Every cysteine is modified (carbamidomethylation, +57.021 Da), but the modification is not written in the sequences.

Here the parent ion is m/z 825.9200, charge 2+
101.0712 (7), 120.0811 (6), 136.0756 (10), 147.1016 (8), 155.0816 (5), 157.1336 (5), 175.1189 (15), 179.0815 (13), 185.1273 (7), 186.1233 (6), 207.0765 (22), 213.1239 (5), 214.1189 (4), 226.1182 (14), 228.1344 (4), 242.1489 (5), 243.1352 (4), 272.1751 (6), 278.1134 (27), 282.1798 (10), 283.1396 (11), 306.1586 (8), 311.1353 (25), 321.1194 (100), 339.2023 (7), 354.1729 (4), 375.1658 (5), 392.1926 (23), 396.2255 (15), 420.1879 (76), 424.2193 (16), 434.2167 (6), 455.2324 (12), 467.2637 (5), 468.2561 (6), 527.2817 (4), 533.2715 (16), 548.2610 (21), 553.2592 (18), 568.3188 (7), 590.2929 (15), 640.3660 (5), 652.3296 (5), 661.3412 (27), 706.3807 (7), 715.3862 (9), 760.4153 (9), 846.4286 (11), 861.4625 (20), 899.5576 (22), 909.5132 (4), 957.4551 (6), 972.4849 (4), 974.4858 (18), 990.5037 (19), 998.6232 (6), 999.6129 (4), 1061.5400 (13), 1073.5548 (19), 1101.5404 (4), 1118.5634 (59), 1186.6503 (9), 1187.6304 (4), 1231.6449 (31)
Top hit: (+43.01)-YNVLGAETVLNQMR
Confidence: very high
Molecular formula: C70H115N21O23S
Monoisotopic mass: 1649.8195 Da
Precursor error: +3.6 ppm
Intensity explained: 55%
Organism: Homo sapiens
Fragment assignments: 101.0712 (immonium Q) | 136.0756 (immonium Y) | 175.1189 (y1) | 179.0815 (a1) | 186.1233 (internal NV-CO) | 207.0765 (b1) | 214.1189 (internal NV) | 228.1344 (internal LN) | 242.1489 (internal LGA) | 306.1586 (y2) | 321.1194 (b2) | 392.1926 (a3) | 420.1879 (b3) | 434.2167 (y3) | 533.2715 (b4) | 548.2610 (y4) | 590.2929 (b5) | 760.4153 (y6) | 861.4625 (y7) | 972.4849 (b9-H2O) | 1061.5400 (y9) | 1101.5404 (y10-NH3) | 1118.5634 (y10) | 1231.6449 (y11)

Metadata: Source organism: Homo sapiens. The sample was digested using trypsin. Fragmentation = HCD.